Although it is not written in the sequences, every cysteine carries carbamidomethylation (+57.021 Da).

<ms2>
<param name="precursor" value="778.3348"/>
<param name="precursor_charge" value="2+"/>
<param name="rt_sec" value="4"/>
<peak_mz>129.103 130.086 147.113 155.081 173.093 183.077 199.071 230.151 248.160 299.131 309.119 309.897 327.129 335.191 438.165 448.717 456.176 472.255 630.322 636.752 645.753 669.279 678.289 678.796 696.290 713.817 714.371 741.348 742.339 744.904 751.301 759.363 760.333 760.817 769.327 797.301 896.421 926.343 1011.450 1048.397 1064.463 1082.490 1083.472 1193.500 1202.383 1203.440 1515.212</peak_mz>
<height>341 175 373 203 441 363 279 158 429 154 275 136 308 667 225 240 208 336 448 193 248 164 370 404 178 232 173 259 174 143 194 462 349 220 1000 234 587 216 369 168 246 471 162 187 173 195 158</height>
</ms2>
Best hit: EAGSEADHEGTHSTK - 0.99
Modifications: none
Molecular formula: C61H94N20O28
Theoretical neutral mass: 1554.6546 Da
Matched intensity: 75%
Specificity: one end was not made by the enzyme
Order not shown by the fragments: G3-E5, G10-T11
Peak annotations: 147.113: y1 +K, 248.160: y2 +T, 335.191: y3 +S, 472.255: y4 +H, 630.322: y6 +GT, 759.363: y7 +E, 896.421: y8 +H, 448.717: y8 2+, 1011.450: y9 +D, 1082.490: y10 +A, 678.289: y13 2+ +GSE, 713.817: y14 2+ +A, 797.301: b8, 926.343: b9 +E, 129.103: y1-H2O, 130.086: y1-NH3, 230.151: y2-H2O, 741.348: y7-H2O, 742.339: y7-NH3, 1064.463: y10-H2O, 1193.500: y11-H2O, 669.279: y13-H2O 2+, 183.077: b2-H2O, 327.129: b4-H2O, 456.176: b5-H2O, 645.753: b13-H2O 2+, 696.290: b14-H2O 2+, 173.093: a2, 769.327: p-H2O 2+, 678.796: y13 2+ M+1

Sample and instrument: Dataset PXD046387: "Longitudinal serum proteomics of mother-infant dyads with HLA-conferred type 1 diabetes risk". The specimen is from Homo sapiens. The protein sample was treated with trypsin for digestion. The instrument in this experiment was Q Exactive HF; ions were fragmented by HCD.